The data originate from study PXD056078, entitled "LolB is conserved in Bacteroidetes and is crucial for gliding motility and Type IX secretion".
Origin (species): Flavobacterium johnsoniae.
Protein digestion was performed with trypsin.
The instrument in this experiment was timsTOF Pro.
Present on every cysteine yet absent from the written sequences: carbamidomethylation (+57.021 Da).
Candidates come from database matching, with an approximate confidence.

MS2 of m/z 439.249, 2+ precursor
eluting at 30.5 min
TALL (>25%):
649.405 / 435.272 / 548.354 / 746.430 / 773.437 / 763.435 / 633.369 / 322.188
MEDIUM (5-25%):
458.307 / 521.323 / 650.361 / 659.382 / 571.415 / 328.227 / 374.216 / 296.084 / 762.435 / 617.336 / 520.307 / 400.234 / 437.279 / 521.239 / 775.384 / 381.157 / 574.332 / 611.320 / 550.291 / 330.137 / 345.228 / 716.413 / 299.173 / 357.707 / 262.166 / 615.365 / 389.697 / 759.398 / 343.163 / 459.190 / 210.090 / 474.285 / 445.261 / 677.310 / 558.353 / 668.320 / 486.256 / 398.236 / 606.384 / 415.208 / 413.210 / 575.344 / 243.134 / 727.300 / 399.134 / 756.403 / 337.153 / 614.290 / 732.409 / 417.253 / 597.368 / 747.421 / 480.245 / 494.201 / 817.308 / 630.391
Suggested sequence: NNTLLFR (confidence 99%)
Mods: none
Elemental formula: C39H64N12O11
Share of listed intensity explained: 40%
Bond coverage: 5 of 6
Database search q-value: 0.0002
Measured neutral mass: 876.483 Da
Annotation: {"322.19": "y2", "435.27": "y3", "548.35": "y4", "649.41": "y5", "763.44": "y6", "330.14": "b3", "746.43": "y6-NH3"}